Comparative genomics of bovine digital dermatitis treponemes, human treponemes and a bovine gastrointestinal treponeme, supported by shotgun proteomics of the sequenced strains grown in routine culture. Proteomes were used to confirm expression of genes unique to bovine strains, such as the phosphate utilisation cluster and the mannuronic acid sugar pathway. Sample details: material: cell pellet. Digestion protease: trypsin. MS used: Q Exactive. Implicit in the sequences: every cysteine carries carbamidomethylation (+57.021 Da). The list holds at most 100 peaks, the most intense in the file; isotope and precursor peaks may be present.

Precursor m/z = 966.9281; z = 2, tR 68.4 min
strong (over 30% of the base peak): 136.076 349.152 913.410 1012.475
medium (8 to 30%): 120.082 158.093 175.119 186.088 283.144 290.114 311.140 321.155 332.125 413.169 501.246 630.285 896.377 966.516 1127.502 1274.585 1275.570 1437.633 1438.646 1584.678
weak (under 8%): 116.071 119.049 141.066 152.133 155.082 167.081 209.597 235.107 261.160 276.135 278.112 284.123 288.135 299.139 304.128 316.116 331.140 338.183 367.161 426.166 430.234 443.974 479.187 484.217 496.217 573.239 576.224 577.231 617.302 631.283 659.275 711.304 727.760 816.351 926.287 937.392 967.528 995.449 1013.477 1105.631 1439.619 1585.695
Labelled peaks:
175.119	y1 +R
338.183	y2 +Y
501.246	y3 +Y
630.285	y4 +E
816.351	y6 +GE
913.410	y7 +P
1012.475	y8 +V
1127.502	y9 +D
1274.585	y10 +F
1437.633	y11 +Y
186.088	b2 +NA
349.152	b3 +Y
496.217	b4 +F
659.275	b5 +Y
484.217	y3-NH3
896.377	y7-NH3
995.449	y8-NH3
331.140	b3-H2O
332.125	b3-NH3
479.187	b4-NH3
158.093	a2
321.155	a3
631.283	a5
155.082	internal PG
235.107	internal AY
283.144	internal YF-CO
284.123	internal PGE
311.140	internal YF
316.116	internal GEE
413.169	internal PGEE
426.166	internal YFD
573.239	internal FYFD
120.082	F immonium
136.076	Y immonium
1013.477	y8 M+1
1438.646	y11 M+1
Best hit: NAYFYFDVPGEEYYR
Certainty: firm
PTMs: none | Precursor mass error: +2.6 ppm | Intensity explained: 84% | Backbone bonds with an ion: 12 of 14 | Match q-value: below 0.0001 | Neutral mass: 1931.842 Da | Residues whose order the peaks leave open: N1-A2, G10-E11